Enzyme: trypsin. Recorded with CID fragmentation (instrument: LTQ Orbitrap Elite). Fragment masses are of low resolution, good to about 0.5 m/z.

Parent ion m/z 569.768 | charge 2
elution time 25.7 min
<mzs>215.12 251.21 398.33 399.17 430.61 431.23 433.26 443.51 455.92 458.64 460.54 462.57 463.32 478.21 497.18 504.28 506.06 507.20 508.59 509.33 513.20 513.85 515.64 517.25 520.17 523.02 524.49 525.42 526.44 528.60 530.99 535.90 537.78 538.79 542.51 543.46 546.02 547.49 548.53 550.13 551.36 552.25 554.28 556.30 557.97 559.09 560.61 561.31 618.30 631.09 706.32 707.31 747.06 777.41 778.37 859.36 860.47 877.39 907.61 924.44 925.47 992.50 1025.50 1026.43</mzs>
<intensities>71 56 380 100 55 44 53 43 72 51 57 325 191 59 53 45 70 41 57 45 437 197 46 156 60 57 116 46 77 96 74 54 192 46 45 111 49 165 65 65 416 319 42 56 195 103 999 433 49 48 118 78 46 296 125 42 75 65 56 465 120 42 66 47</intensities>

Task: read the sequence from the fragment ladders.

The precursor at m/z 569.768 with charge 2+ has a neutral mass of 1137.521 Da.

y ladder (C-terminus first), start = water + proton (19.018):
y? 706.32: +687.30 = residues left unassigned
y? 777.41: +71.09 = A
y? 924.44: +147.03 = a gap consistent with F, or M(+15.99)
y? 1025.50: +101.06 = T
Interval from the last y ion to the full peptide (MH+): 113.03 = L/I

Reading the b ions from the N-terminus, with a proton (1.007) as the start:
b2 215.12: +214.11 = tentatively D + V, or L/I + T, order unknown
b4 433.26: +218.14 = tentatively A + F, or A + M(+15.99), or C + D, or M + S, order unknown
b? 877.39: +444.13 = residues left unassigned
b? 992.50: +115.11 = D
MH+ less water exceeds the last b ion by 128.02, corresponding to K/Q

Partial sequence: LT<147.03>A<444.13>D(K/Q). I and L are not distinguished.

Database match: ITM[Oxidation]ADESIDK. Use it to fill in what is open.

147.03 = M[Oxidation] (calculated 147.035)
444.13 = DESI (calculated 444.186)
Calculated mass 1137.522 Da; observed 1137.521 Da.

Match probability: 99%
Ion assignments:
y_6: 706.32
y_7: 777.41
y_8: 924.44
y_9: 1025.50
y_9++: 513.20
b_2: 215.12
b_4: 433.26
b_8: 877.39
b_9: 992.50
b_8-H2O: 859.36
y_4 or y_8++: 462.57
precursor-H2O++: 560.61
y_7 isotope: 778.37
y_8 isotope: 925.47
y_9 isotope: 1026.43